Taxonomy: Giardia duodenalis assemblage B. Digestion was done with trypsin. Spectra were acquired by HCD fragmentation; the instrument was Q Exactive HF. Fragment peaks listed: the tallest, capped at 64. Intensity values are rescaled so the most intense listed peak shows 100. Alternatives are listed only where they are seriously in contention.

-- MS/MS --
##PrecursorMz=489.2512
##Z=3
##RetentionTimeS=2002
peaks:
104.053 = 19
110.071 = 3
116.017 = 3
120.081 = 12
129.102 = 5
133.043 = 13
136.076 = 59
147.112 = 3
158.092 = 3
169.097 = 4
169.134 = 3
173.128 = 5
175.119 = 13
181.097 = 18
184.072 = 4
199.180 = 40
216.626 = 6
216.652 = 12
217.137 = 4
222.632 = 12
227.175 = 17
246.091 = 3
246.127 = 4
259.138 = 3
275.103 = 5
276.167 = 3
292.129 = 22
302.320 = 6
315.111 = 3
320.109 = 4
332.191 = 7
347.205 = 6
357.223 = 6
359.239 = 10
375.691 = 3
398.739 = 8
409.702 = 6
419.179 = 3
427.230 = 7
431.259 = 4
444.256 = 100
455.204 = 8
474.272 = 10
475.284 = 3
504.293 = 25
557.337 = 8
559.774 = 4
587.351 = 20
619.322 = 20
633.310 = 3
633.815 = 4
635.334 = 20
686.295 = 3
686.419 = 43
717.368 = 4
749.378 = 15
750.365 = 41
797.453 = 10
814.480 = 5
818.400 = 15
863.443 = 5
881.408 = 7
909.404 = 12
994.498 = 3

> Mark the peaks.
175.12 → y1 +R
276.17 → y2 +T
347.21 → y3 +A
444.26 → y4 +P
222.63 → y4²⁺
557.34 → y5 +L
717.37 → y6 +C[+57.0215]
357.22 → b3 +RSI
504.29 → b4 +F
635.33 → b5 +M
749.38 → b6 +N
909.40 → b7 +C[+57.0215]
455.20 → b7²⁺
158.09 → y1-NH3
259.14 → y2-NH3
427.23 → y4-NH3
881.41 → a7
104.05 → imm M
120.08 → imm F
133.04 → imm C(cam)

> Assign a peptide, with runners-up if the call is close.
RSIFMNC[+57.0215]LPATR (firm, 99%)
Probable co-eluting peptide: YQVLDAIR (2+, m/z 489.27): b2 292.13, y3 359.24, y5 587.35, y6 686.42, y7 814.48